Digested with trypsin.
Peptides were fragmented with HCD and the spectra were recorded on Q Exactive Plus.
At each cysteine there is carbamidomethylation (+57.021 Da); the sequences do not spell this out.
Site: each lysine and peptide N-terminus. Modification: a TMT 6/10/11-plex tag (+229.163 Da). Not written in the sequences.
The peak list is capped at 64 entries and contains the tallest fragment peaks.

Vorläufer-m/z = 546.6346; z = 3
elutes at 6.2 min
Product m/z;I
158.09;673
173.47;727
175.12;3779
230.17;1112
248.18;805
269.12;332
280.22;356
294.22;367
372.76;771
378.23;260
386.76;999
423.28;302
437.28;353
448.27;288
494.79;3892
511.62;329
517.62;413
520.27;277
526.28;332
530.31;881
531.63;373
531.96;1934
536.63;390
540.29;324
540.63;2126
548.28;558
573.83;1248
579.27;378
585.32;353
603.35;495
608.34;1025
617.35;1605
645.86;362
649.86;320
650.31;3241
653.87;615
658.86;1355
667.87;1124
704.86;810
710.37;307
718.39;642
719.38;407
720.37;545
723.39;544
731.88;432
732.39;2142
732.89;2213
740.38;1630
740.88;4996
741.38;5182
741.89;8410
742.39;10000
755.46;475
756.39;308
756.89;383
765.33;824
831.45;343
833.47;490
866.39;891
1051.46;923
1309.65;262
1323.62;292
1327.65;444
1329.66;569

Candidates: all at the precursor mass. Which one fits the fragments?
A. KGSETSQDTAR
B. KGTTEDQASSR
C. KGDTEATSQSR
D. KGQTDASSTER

KGQTDASSTER (D).

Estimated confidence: 99%
Identified fragments:
- y1, 175.12
- y5, 579.27
- y6, 650.31
- y7, 765.33
- y8, 866.39
- y10, 1051.46
- b1++, 294.22
- b3++, 386.76
- b4++, 437.28
- b5++, 494.79
- b6++, 530.31
- b7++, 573.83
- b8++, 617.35
- b9++, 667.87
- b10++, 732.39
- y1-NH3, 158.09
- b8-H2O++, 608.34
- b9-H2O++, 658.86
- b10-H2O++, 723.39
- precursor-H2O+++, 540.63
- tag ion, 230.17
- b10++ M+1, 732.89